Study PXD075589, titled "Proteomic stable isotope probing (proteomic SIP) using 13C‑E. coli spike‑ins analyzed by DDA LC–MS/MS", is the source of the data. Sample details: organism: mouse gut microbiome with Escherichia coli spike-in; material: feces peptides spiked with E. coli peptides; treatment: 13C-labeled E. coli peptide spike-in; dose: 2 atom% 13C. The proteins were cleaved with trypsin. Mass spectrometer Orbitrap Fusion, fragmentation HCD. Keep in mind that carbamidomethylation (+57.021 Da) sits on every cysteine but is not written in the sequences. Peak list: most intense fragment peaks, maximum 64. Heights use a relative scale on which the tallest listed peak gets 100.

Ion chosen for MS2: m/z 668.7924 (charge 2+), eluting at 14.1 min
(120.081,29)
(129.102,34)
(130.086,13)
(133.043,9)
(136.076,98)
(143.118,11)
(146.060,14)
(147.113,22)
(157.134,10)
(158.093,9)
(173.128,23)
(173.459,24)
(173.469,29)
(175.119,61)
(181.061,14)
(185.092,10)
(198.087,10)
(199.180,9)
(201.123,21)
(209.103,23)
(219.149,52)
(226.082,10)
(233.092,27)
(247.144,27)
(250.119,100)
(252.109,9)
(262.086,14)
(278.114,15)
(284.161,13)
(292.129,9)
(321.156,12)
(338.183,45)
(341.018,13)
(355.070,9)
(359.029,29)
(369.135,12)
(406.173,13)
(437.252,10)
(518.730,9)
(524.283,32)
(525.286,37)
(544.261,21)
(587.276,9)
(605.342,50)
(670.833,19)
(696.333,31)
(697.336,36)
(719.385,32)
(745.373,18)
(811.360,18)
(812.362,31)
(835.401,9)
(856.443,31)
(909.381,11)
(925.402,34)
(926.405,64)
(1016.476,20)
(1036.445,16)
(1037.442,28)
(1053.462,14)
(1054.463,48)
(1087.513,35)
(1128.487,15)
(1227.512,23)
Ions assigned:
- y1 +R, 175.119
- y2 +Y, 338.183
- y9, 1128.487
- b2 +AH, 209.103
- b3 +C, 369.135
- y1-NH3, 158.093
- y2-NH3, 321.156
- imm. C(cam), 133.043
- imm. Y, 136.076
Best candidate: AHCVDSPMTYR - 40%
Precursor neutral mass: 1335.570 Da